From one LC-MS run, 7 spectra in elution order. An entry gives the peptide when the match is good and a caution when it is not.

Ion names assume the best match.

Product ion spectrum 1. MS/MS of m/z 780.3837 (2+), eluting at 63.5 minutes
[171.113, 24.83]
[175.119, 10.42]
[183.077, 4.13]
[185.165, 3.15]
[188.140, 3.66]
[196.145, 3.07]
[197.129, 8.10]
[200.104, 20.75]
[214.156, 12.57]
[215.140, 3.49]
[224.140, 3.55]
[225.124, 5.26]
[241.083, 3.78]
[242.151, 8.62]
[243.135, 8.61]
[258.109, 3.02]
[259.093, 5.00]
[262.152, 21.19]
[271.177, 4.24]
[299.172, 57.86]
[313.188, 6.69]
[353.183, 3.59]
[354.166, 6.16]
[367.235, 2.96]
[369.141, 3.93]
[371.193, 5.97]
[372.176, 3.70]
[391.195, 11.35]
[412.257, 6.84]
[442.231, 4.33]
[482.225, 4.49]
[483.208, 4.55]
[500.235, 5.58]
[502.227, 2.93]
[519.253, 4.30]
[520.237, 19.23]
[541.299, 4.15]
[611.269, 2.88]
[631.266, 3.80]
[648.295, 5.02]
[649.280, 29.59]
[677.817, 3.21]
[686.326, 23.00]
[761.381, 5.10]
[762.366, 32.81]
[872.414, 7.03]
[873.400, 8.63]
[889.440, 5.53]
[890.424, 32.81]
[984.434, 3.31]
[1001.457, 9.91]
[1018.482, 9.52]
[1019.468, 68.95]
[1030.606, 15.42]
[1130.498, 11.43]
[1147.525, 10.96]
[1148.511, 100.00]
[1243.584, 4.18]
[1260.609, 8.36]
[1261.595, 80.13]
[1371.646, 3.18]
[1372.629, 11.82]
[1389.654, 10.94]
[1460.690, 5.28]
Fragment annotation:
y1 +R: 175.12
y2 +S: 262.15
y3 +E: 391.20
y4 +Q[Deamidated]: 520.24
y5 +E: 649.28
y6 +L: 762.37
y7 +Q: 890.42
y8 +E: 1019.47
y9 +E: 1148.51
y10 +L: 1261.60
y11 +Q: 1389.65
y12 +A: 1460.69
b2 +VA: 171.11
b3 +Q: 299.17
b4 +L: 412.26
b5 +E: 541.30
y4-H2O: 502.23
y5-H2O: 631.27
y7-H2O: 872.41
y7-NH3: 873.40
y8-H2O: 1001.46
y9-H2O: 1130.50
y10-H2O: 1243.58
y11-H2O: 1371.65
y11-NH3: 1372.63
y11-H2O^2+: 686.33
a3: 271.18
internal AQ: 200.10
internal QL-CO: 214.16
internal LE-CO: 215.14
internal LE-H2O: 225.12
internal EE-H2O: 241.08
internal QL: 242.15
internal LE: 243.14
internal EQ: 258.11
internal EE: 259.09
internal AQL: 313.19
internal QLE-H2O: 353.18
internal LEE-H2O: 354.17
internal QLE: 371.19
internal LEE: 372.18
internal AQLE: 442.23
internal QLEE: 500.24
ID: VAQLEEQLEQ[Deamidated]ESR
Match probability: 95%
Calculated mass: 1558.7475 Da; Cleavages seen: 12 of 12; Protein match: Myosin-11a isoform X1 (myh11a, A0A8M9QFE6); Residues the ladder does not order: none

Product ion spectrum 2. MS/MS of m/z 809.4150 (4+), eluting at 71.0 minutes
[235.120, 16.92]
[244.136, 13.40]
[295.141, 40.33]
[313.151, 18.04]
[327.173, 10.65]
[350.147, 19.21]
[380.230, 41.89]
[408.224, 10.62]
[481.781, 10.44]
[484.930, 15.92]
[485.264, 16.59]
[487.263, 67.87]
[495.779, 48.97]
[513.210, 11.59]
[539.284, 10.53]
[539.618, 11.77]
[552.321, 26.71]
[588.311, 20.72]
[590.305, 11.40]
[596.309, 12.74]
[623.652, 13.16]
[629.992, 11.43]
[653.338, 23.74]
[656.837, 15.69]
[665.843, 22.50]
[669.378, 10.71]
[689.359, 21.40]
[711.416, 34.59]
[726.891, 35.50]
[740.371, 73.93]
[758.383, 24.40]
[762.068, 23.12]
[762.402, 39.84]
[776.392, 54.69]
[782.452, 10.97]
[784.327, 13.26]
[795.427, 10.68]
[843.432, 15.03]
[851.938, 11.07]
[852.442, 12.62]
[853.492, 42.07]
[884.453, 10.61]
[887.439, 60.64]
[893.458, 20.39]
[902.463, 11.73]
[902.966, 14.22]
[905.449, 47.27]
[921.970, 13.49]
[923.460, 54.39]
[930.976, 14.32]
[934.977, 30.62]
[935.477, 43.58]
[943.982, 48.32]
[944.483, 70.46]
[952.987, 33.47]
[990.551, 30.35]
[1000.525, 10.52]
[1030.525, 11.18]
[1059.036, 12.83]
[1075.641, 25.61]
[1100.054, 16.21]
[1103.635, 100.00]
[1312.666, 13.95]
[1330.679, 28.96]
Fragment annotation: none
ID: no peptide assigned

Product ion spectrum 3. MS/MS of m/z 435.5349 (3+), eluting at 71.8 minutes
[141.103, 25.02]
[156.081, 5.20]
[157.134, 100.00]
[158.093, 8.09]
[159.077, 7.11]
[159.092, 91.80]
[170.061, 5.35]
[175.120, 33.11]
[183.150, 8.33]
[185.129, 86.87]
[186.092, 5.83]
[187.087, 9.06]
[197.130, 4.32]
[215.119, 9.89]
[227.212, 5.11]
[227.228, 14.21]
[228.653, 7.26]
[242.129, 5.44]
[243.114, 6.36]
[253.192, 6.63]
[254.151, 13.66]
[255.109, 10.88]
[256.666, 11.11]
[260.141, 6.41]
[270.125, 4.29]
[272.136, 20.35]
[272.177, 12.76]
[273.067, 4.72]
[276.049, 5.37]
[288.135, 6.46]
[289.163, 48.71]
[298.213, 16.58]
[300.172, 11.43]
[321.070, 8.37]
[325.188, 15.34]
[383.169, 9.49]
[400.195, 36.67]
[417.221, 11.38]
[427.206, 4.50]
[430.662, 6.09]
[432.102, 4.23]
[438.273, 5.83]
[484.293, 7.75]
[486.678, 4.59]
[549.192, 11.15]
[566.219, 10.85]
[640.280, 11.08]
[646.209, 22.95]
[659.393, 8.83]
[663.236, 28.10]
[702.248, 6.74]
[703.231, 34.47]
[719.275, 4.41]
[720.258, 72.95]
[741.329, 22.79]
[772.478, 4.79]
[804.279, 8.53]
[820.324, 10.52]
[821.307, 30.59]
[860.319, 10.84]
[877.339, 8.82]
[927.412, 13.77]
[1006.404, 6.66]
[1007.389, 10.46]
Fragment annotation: none
ID: no reliable match

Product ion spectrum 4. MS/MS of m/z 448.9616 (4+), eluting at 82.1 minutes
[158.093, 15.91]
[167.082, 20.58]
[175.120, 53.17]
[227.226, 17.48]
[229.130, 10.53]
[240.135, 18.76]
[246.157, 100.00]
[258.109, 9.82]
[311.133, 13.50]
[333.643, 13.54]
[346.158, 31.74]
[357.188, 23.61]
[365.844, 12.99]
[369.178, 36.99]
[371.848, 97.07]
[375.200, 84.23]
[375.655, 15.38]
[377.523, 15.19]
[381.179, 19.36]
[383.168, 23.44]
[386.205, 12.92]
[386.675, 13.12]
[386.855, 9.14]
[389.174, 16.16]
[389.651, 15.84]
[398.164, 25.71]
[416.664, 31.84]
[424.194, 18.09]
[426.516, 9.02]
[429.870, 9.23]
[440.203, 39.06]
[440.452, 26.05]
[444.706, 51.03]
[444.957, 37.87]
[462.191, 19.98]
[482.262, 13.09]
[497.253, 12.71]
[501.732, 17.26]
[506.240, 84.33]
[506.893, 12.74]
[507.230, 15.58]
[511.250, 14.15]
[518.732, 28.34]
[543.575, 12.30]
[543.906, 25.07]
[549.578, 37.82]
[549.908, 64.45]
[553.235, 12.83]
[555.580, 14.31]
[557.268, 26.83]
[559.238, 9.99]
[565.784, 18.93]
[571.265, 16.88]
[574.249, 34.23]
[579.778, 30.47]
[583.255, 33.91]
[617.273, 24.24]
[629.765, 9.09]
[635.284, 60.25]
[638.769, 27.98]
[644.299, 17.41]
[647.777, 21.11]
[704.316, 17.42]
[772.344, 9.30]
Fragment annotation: none
ID: no reliable match

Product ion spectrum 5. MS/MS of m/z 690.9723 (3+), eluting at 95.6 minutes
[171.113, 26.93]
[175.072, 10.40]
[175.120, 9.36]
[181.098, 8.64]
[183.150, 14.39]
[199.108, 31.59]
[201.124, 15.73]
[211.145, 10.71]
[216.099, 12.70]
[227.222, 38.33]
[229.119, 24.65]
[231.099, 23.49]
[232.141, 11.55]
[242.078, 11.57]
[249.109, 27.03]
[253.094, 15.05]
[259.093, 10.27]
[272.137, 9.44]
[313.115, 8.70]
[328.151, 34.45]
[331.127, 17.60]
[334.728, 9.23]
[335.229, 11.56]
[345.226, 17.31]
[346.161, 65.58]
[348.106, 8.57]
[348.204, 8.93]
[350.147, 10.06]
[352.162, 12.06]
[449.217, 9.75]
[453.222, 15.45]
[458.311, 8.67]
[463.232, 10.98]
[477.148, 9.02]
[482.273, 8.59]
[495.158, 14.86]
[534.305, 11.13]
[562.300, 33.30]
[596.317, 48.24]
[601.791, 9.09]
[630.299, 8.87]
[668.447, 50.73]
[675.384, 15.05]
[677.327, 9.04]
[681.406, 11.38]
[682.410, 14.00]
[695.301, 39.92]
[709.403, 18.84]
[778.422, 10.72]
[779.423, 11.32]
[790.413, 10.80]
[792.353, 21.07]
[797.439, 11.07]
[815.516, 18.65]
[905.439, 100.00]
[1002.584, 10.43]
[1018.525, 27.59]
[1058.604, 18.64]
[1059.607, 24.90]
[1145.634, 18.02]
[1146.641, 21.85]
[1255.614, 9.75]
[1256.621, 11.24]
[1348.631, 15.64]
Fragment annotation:
y2 +TE: 249.11
y3 +P: 346.16
y4 +C[+45.9877]: 495.16
b2 +LP: 211.15
b3 +H: 348.20
b4 +D: 463.23
b5 +V: 562.30
b6 +I: 675.38
b7 +D: 790.41
b8 +D: 905.44
b8^2+: 453.22
b9 +I: 1018.53
b13: 1348.63
y2-H2O: 231.10
y3-H2O: 328.15
y4-H2O: 477.15
b11-H2O^2+: 601.79
b12-H2O^2+: 630.30
a2: 183.15
a5: 534.31
internal SGA: 216.10
internal N[+0.9840]SGA: 331.13
internal C[+45.9877]PT: 348.11
internal PHD: 350.15
internal HDV: 352.16
internal PHDV: 449.22
internal PHDVID: 677.33
ID: LPHDVIDDIN[+0.9840]SGAVEC[+45.9877]PTE
Match probability: 85%
Protein match: Large ribosomal subunit protein uL11 (rpl12, Q7ZUG1)

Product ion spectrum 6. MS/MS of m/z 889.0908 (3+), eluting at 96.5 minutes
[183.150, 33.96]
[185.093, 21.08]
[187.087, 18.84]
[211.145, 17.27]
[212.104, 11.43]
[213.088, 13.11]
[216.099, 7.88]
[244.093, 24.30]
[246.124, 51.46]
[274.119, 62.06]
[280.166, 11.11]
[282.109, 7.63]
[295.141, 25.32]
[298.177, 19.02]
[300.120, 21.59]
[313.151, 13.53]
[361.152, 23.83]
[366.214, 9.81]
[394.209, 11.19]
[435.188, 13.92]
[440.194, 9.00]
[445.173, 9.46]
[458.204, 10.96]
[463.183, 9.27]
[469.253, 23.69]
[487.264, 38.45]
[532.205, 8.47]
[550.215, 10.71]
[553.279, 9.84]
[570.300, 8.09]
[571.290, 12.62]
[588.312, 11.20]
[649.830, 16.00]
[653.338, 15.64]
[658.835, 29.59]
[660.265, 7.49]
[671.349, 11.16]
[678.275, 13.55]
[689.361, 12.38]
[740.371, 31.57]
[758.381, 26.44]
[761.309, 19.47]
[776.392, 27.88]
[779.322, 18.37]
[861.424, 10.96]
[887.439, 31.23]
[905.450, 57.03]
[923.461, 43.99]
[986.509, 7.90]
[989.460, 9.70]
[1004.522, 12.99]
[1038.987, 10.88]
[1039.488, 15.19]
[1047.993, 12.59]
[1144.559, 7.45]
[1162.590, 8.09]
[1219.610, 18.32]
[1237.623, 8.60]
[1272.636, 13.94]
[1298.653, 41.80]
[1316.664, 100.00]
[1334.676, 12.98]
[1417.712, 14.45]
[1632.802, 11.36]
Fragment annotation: none
ID: unidentified

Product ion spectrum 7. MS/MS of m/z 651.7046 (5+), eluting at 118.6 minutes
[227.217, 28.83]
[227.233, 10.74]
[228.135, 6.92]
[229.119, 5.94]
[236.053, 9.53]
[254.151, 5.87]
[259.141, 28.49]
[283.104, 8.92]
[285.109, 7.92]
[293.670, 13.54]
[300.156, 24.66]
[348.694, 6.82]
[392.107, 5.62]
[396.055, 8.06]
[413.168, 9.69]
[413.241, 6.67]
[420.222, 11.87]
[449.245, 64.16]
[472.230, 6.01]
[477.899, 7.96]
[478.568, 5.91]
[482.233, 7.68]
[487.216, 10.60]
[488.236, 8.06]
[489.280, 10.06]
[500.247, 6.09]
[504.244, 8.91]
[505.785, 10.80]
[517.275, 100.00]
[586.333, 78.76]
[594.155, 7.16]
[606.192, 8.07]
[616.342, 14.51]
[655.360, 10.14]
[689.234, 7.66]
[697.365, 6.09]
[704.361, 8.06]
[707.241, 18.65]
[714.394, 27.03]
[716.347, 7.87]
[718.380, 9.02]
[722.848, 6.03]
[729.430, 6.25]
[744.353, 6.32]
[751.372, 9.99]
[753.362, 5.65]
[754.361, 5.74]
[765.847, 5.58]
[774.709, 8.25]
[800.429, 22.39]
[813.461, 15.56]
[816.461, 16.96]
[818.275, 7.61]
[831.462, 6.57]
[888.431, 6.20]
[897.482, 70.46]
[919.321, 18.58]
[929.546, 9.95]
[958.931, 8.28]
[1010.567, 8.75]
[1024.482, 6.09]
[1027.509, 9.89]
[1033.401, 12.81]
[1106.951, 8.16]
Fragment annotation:
y4: 420.22
y5 +P: 517.28
y5^2+: 259.14
y6 +V: 616.34
y7 +L: 729.43
y8 +S: 816.46
y9 +L: 929.55
y21^3+: 774.71
y25^3+: 888.43
b3 +NC[+45.9877]Q: 392.11
b19^2+: 1033.40
b20^2+ +F: 1106.95
y5-NH3: 500.25
y18-NH3^2+: 1024.48
b7-NH3: 689.23
a2: 236.05
internal LGG: 228.14
internal VPG: 254.15
ID: NC[Methylthio]QSLGGNLASVHDQVENDFLLSLVPGSTR plus a calcium ion in place of two protons (+37.947 Da), site not determined
Match probability: 40%

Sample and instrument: The sample was prepared from Danio rerio. Anti-GFP agarose immunoprecipitation from oocyte or embryo lysates, on-bead tryptic digestion; nanoLC (PepMap C18, 120 min gradient) on Orbitrap Exploris 480 or Orbitrap Eclipse with FAIMS, data-dependent acquisition. Protein cleavage by trypsin. For these spectra the fragmentation method was HCD.